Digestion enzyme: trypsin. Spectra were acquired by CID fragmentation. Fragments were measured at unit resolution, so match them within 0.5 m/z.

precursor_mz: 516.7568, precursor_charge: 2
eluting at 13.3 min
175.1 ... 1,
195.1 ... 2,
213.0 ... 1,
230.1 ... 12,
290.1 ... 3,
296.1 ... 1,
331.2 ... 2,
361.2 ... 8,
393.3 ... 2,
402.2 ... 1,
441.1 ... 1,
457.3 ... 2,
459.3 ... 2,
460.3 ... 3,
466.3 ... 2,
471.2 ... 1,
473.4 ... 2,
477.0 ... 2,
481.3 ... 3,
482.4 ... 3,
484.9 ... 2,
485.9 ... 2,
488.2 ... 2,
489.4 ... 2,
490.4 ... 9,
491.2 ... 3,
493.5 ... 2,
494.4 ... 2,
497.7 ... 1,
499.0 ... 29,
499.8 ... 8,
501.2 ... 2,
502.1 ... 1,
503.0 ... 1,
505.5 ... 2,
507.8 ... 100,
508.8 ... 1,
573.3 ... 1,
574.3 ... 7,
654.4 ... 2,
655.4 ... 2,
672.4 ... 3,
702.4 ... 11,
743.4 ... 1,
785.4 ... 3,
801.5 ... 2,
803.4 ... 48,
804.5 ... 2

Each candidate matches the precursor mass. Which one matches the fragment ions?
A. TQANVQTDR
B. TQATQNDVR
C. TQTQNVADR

C fits best. The matched b and y ions number 7 for A, 6 for B and 15 for C.

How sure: 99%
Peak assignments: b2 at 230.1; y2 at 290.1; b3 at 331.2; y3 at 361.2; y4 at 460.3; precursor-H2O^2 at 507.8; y5 at 574.3; b6-NH3 at 655.4; b6 at 672.4; y6 at 702.4; y7-H2O at 785.4; y7 at 803.4; y7 13C at 804.5